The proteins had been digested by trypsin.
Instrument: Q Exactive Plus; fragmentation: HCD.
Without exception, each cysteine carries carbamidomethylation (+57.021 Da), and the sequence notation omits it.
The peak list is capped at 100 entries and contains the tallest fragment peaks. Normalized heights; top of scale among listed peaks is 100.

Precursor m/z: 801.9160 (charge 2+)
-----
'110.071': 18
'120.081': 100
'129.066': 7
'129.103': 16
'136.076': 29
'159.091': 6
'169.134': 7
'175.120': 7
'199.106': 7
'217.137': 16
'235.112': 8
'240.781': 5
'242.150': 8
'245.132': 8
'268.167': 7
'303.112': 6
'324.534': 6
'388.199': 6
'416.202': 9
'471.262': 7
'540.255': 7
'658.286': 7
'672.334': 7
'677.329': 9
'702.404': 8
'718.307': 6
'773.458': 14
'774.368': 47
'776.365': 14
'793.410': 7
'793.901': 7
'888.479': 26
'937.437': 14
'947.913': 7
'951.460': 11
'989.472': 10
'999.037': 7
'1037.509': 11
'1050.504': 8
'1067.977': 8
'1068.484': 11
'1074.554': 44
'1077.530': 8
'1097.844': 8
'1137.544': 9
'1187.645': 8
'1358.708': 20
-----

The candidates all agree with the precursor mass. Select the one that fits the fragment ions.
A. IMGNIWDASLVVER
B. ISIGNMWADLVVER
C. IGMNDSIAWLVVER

Choice A (IMGNIWDASLVVER).

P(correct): 99%
Fragment assignments: 175.120 (y1+) | 702.404 (y6+) | 773.458 (y7+) | 888.479 (y8+) | 1074.554 (y9+) | 1187.645 (y10+) | 1358.708 (y12+) | 245.132 (b2+) | 416.202 (b4+) | 217.137 (a2+) | 388.199 (a4+) | 793.410 (prec-NH3++) | 303.112 (MGN internal) | 159.091 (imm(W))